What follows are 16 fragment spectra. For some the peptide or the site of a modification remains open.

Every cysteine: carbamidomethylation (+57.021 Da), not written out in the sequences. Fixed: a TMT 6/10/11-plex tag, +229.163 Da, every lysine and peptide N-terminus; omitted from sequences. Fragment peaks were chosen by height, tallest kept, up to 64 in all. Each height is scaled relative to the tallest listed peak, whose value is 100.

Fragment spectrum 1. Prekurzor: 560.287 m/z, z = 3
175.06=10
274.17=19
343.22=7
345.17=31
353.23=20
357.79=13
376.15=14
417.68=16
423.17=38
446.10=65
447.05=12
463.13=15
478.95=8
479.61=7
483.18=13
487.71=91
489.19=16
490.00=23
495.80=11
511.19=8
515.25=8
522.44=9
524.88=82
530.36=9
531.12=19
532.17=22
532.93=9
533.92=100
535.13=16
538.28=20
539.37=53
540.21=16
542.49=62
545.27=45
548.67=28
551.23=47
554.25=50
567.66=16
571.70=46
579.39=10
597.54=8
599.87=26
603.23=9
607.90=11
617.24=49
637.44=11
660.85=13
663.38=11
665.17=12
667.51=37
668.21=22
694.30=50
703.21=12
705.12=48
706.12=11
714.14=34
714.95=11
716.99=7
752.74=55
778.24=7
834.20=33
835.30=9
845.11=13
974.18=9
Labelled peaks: y1+ 175.06; y2+ 274.17; y3+ 345.17; y4+ 446.10; y5+ 545.27; y6+ 705.12; y6++ 353.23; y7+ 834.20; y7++ 417.68; y8++ 483.18; y11++ 660.85; b4+ 714.14; b5+ 845.11; b6+ 974.18; b6++ 487.71; b7++ 567.66; b8++ 617.24; b9++ 667.51; b10++ 703.21; b11++ 752.74; b10-H2O++ 694.30; p-H2O+++ 554.25; y4+ 13C 447.05; y6+ 13C 706.12; b4+ 13C 714.95; y7+ 13C 835.30
Best hit: ELQNMECVTAVR
P(correct): 0.99
Close rivals: -
PTMs: only the fixed ones | Order not shown by the fragments: L2-N4

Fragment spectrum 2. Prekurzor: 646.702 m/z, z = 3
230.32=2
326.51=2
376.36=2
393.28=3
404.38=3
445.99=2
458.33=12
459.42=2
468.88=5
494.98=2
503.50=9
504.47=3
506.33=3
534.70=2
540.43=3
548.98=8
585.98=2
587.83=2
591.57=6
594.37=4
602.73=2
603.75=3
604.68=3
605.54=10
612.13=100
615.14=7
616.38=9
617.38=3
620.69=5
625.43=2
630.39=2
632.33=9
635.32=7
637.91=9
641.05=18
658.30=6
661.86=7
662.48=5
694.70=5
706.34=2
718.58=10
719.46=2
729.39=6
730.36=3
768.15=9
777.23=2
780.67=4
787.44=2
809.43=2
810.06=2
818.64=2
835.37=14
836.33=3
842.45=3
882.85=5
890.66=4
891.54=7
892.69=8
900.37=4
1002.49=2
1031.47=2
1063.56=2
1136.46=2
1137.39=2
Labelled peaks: y4+ 503.50; y5+ 616.38; y6+ 729.39; y7+ 842.45; y8+ 1002.49; b6++ 468.88; b7++ 548.98; b8++ 605.54; b9++ 661.86; b10++ 718.58; b12++ 818.64; b11++ or y13-H2O++ 768.15; p-H2O+++ 641.05; y4+ 13C 504.47; y5+ 13C 617.38; y6+ 13C 730.36
Best hit: RHGVQECILLVTQR
P(correct): 0.99
Close rivals: -
PTMs: only the fixed ones | Order not shown by the fragments: R1-E6, V11-T12, Q13-R14

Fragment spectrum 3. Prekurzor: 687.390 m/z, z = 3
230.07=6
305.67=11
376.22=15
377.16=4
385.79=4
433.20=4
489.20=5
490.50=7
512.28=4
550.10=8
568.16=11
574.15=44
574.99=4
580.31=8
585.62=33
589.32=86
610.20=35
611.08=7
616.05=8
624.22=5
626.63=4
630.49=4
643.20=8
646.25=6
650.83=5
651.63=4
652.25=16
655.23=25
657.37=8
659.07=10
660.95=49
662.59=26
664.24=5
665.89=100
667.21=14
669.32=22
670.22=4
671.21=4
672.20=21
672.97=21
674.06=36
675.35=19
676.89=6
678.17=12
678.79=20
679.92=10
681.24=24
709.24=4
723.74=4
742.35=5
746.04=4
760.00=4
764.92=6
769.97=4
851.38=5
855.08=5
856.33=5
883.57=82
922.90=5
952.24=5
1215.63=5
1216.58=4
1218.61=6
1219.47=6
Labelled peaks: y1+ 376.22; y3+ 610.20; y3++ 305.67; y7++ 512.28; y9++ 589.32; y15++ 851.38; b4+ 616.05; b7+ 883.57; y9-H2O++ 580.31; b5-H2O+ 655.23; y15+++ or b10++ 568.16; p-H2O+++ 681.24; y1+ 13C 377.16; y3+ 13C 611.08
Best hit: EGSLGPLPGPSTQPHK
P(correct): 0.99
Close rivals: -
PTMs: only the fixed ones | Order not shown by the fragments: G2-L4, G5-L7, P8-G9, P10-Q13, P14-H15

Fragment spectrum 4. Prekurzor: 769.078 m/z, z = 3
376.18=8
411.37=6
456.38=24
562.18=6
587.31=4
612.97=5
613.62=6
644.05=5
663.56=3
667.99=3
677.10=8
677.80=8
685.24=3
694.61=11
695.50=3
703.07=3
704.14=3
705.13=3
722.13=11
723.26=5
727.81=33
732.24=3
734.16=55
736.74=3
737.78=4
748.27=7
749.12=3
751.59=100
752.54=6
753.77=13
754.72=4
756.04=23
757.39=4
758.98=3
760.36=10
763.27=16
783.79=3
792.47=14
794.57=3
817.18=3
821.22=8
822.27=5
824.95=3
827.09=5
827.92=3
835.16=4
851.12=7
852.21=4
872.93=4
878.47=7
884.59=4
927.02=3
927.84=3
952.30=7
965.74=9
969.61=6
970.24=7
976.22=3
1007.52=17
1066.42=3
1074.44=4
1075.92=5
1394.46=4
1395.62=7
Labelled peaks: y1+ 376.18; y2+ 562.18; y3+ 722.13; y4+ 851.12; y5+ 952.30; y8+ 1394.46; b6++ 456.38; b9++ 677.80; b10++ 727.81; b11++ 792.47; b13++ 965.74; p-H2O+++ 763.27; y3+ 13C 723.26; y4+ 13C 852.21
Best hit: RPTVLDWQQTECWK
P(correct): 0.99
Close rivals: -
PTMs: only the fixed ones | Order not shown by the fragments: R1-D6, W7-Q9

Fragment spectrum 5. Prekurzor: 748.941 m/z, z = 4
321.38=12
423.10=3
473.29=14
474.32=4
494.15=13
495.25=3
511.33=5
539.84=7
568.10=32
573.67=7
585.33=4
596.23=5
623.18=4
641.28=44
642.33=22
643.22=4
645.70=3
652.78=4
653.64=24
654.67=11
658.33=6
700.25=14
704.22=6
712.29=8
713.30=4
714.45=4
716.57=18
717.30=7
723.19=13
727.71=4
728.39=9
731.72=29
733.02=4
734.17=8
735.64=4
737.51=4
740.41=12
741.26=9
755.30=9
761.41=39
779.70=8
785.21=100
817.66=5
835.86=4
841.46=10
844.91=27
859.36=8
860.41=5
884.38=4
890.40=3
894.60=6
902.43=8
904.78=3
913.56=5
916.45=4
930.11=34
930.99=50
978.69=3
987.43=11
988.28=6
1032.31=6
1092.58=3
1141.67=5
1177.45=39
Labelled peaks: y2+ 473.29; y4+ 641.28; y4++ 321.38; y9++ 568.10; b14++ 894.60; b15++ 930.11; b16++ 978.69; y2+ 13C 474.32; y4+ 13C 642.33
Best hit: APEVSPAQPKPGVAAPPEVAPAPK
P(correct): 0.90
Close rivals: -
PTMs: only the fixed ones | Order not shown by the fragments: A1-A14, P17-A20, P21-A22, P23-K24

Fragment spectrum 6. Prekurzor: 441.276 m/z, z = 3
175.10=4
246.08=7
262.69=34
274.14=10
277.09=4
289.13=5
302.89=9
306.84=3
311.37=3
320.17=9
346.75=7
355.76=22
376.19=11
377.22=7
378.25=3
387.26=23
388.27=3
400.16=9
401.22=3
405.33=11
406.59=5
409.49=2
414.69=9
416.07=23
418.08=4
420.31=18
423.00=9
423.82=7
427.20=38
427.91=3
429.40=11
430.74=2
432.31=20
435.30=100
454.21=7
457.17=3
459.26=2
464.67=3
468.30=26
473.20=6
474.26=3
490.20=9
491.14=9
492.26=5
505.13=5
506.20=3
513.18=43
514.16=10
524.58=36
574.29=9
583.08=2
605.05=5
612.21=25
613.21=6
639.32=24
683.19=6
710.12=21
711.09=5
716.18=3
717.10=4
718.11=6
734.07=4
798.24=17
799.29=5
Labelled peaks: y1+ 175.10; y2+ 274.14; y3+ 387.26; y4++ 262.69; y5+ 639.32; y5++ 320.17; y6+ 710.12; y6++ 355.76; y7++ 405.33; b2+ 400.16; b3+ 513.18; b4+ 612.21; b6+ 798.24; b7++ 468.30; b8++ 524.58; b9++ 574.29; p-H2O+++ 435.30; y3+ 13C 388.27; b2+ 13C 401.22; b3+ 13C 514.16; b4+ 13C 613.21; y6+ 13C 711.09; b6+ 13C 799.29
Best hit: AVLVADHLVR
P(correct): 0.99
Close rivals: -
PTMs: only the fixed ones | Order not shown by the fragments: A1-V2

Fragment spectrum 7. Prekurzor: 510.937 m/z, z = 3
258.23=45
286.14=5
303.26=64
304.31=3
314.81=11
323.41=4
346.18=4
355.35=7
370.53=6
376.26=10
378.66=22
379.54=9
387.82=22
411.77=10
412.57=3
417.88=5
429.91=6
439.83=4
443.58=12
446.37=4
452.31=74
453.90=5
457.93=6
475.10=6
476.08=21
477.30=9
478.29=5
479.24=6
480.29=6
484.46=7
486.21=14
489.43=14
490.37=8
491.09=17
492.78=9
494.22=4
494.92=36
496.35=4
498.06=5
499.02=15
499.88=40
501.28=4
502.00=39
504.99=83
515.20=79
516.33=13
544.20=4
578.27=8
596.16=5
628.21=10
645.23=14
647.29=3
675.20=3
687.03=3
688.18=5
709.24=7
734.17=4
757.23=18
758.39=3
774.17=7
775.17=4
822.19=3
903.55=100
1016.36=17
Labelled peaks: y2+ 303.26; y4+ 515.20; y4++ 258.23; y5+ 628.21; y5++ 314.81; y6+ 757.23; y8++ 494.22; b3+ 544.20; b4+ 645.23; b5+ 774.17; b5++ 387.82; b6+ 903.55; b6++ 452.31; b7+ 1016.36; b5-H2O++ 378.66; b7-H2O++ 499.88; p-H2O+++ 504.99; y4+ 13C 516.33; y6+ 13C 758.39; b5+ 13C 775.17
Best hit: VSQTEEIPDQR
P(correct): 0.99
Close rivals: -
PTMs: only the fixed ones | Order not shown by the fragments: V1-Q3, P8-D9, Q10-R11

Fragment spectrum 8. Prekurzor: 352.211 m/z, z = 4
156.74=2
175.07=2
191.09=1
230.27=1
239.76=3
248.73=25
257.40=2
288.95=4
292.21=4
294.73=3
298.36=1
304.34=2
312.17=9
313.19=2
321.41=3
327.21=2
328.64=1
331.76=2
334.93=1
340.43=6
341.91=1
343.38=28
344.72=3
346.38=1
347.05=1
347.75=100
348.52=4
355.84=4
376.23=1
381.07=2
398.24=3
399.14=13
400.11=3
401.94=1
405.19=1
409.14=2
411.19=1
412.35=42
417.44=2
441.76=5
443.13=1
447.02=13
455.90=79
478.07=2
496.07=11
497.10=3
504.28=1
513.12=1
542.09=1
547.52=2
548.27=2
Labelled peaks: y1+ 175.07; y2+ 312.17; y3+ 399.14; y4+ 496.07; y4++ 248.73; y5++ 292.21; b5++ 355.84; b6++ 412.35; b7++ 455.90; y3-H2O+ 381.07; b7-H2O++ 447.02; p-H2O++++ 347.75; y3+ 13C 400.11; y4+ 13C 497.10
Best hit: RPGIGLSPSHR
P(correct): 0.99
Close rivals: -
PTMs: only the fixed ones | Order not shown by the fragments: R1-G5

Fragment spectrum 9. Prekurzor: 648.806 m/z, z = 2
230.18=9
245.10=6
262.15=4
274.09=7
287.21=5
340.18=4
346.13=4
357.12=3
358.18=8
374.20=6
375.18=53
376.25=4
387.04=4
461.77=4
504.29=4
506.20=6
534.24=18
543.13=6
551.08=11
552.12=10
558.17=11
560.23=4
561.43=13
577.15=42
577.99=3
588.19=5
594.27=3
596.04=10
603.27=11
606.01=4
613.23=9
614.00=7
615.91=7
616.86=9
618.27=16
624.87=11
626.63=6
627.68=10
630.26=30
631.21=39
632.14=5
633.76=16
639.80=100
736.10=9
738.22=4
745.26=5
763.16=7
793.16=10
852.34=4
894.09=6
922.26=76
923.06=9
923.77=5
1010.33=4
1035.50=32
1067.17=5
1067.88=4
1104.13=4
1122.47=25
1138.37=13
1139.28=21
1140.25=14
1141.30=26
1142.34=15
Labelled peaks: y2+ 262.15; y3+ 375.18; y4+ 504.29; y5+ 561.43; y9+ 1010.33; b1+ 287.21; b2+ 374.20; b3+ 534.24; b5+ 736.10; b6+ 793.16; b7+ 922.26; b8+ 1035.50; b9+ 1122.47; y2-NH3+ 245.10; y3-NH3+ 358.18; y5-H2O+ 543.13; y7-H2O+ 745.26; b4-H2O+ 631.21; a2+ 346.13; a3+ 506.20; p-H2O++ 639.80; y3+ 13C 376.25; b4-H2O+ 13C 632.14
Best hit: GSCDSGELSR
P(correct): 0.99
Close rivals: -
PTMs: only the fixed ones | Order not shown by the fragments: D4-S5

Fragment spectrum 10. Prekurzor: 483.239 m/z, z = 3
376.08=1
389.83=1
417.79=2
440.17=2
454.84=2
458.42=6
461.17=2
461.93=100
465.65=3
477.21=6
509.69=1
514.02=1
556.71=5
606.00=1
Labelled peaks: y7++ 465.65; p-H2O+++ 477.21
Best hit: GCAFLTYCAR
P(correct): 0.60
Close rivals: -

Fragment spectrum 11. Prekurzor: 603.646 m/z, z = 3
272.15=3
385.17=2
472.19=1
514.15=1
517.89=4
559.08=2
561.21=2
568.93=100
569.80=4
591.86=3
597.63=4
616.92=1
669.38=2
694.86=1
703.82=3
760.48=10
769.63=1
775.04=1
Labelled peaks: y2+ 272.15; b7++ 517.89; b10++ 669.38; b11-H2O++ 703.82; b12-H2O++ 760.48; p-H2O+++ 597.63
Best hit: EFSVNDLSESSIPR
P(correct): 0.90
Close rivals: -
PTMs: only the fixed ones | Order not shown by the fragments: E1-L7, S8-S10, S11-I12, P13-R14

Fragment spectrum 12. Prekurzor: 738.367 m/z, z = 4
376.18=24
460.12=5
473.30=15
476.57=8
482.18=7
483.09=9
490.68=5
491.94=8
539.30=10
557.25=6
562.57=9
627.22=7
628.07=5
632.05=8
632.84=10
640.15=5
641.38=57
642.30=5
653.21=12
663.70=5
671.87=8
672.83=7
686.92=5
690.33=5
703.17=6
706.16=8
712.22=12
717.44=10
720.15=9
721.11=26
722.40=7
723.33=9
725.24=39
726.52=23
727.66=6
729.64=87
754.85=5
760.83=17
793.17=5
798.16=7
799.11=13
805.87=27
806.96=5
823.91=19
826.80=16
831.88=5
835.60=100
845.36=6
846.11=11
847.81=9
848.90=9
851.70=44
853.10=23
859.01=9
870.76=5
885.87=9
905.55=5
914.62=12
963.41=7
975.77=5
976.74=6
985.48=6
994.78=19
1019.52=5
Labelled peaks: y1+ 376.18; y2+ 539.30; y3+ 653.21; y12++ 835.60; y13++ 885.87; y14++ 914.62; y15++ 994.78; b2+ 460.12; b3+ 557.25; b7+ 963.41; b10++ 641.38
Best hit: VMPFSTACGTPLSNFESNQNYK
P(correct): 0.99
Close rivals: -
PTMs: only the fixed ones | Order not shown by the fragments: V1-M2, F4-A7, P11-Q19

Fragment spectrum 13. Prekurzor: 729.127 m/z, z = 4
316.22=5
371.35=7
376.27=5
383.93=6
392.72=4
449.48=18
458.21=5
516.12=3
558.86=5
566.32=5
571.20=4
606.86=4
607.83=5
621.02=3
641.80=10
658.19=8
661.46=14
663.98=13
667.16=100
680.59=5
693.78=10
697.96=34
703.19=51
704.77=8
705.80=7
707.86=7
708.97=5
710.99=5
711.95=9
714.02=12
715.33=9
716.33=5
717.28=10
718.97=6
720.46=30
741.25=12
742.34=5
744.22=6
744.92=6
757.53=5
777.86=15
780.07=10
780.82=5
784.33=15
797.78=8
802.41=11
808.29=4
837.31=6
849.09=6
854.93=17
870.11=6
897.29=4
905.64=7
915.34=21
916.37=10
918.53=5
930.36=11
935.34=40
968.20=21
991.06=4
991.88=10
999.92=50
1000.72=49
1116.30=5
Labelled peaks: y1+ 376.27; y8++ 566.32; y12++ 837.31; y15++ 999.92; y15+++ 667.16; b2+ 458.21; b5+ 715.33; b6+ 802.41; b7+ 915.34; b11++ 714.02; b12++ 777.86; b15++ 935.34; b6-H2O+ 784.33; y16+++ or b11-H2O++ 704.77; b5+ 13C 716.33; b7+ 13C 916.37
Best hit: EVLGSSLPNNWQDISLDDGHMK
P(correct): 0.90
Close rivals: -
PTMs: only the fixed ones | Order not shown by the fragments: E1-V2, L3-S5, P8-N10, D13-I14, L16-M21

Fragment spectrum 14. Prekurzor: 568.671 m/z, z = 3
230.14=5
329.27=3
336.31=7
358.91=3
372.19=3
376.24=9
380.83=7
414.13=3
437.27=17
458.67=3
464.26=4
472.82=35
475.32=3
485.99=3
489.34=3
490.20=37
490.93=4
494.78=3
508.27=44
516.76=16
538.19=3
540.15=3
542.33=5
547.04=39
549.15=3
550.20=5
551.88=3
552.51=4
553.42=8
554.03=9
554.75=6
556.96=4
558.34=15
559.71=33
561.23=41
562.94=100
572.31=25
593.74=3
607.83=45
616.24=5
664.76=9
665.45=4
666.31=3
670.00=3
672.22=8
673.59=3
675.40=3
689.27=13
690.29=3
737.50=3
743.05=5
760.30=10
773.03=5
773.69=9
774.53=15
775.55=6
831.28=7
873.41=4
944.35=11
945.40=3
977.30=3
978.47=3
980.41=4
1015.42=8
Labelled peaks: y1+ 376.24; y2+ 490.20; y3+ 561.23; y4+ 689.27; y6+ 831.28; b5+ 873.41; b5++ 437.27; b7+ 1015.42; b7++ 508.27; b8++ 572.31; b9++ 607.83; b10++ 664.76; y4-NH3+ 672.22; y7++ or b6++ 472.82; b4+ or y5+ 760.30; y7+ or b6+ 944.35; y4+ 13C 690.29
Best hit: RCTLLAAQANK
P(correct): 0.99
Close rivals: -
PTMs: only the fixed ones | Order not shown by the fragments: R1-L5

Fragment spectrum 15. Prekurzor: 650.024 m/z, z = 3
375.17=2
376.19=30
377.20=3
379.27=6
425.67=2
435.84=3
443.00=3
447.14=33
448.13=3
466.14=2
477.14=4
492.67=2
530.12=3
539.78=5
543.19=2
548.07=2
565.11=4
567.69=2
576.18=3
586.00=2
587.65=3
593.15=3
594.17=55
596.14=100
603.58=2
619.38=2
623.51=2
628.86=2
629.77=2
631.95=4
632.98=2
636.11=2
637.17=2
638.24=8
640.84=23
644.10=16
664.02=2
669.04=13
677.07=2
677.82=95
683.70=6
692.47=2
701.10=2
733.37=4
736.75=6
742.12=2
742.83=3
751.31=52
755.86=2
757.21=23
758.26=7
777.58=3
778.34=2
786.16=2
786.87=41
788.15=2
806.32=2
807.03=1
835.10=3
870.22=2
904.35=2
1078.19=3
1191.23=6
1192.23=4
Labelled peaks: y1+ 376.19; y2+ 447.14; y3+ 594.17; y4+ 757.21; y11++ 736.75; y12++ 786.16; b8++ 539.78; b9++ 596.14; b10++ 677.82; b11++ 751.31; b12++ 786.87; y3-H2O+ 576.18; b5-H2O+ 788.15; p-H2O+++ 644.10; y4+ 13C 758.26
Best hit: FVSQDTGNLYFAK
P(correct): 0.99
Close rivals: -
PTMs: only the fixed ones | Order not shown by the fragments: S3-N8

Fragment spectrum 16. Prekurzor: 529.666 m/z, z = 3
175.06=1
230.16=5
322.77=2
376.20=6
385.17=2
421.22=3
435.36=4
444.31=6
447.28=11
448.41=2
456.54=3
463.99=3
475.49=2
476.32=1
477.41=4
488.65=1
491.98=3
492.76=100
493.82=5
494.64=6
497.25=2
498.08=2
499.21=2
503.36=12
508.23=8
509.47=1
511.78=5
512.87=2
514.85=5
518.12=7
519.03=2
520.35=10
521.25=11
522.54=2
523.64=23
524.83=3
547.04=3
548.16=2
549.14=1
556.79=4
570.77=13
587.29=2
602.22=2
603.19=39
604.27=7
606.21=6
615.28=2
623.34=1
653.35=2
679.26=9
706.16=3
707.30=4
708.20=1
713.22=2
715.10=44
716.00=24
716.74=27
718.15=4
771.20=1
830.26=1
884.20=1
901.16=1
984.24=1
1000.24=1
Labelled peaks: y1+ 376.20; y2+ 447.28; y4+ 603.19; b1+ 587.29; b4++ 435.36; b5++ 492.76; b6++ 521.25; b7++ 570.77; b8++ 606.21; p-H2O+++ 523.64; y2+ 13C 448.41; y4+ 13C 604.27
Best hit: KGPQDGVAK
P(correct): 0.99
Close rivals: -
PTMs: only the fixed ones | Order not shown by the fragments: G2-Q4

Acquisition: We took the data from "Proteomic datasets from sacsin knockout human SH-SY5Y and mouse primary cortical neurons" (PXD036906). The sample under study is from Mus musculus. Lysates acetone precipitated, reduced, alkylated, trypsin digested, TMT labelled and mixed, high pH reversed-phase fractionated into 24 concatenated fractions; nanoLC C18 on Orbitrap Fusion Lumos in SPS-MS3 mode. Digestion of the proteins employed trypsin. Precursors were fragmented using CID. MS2 resolution: low (0.5 m/z tolerance).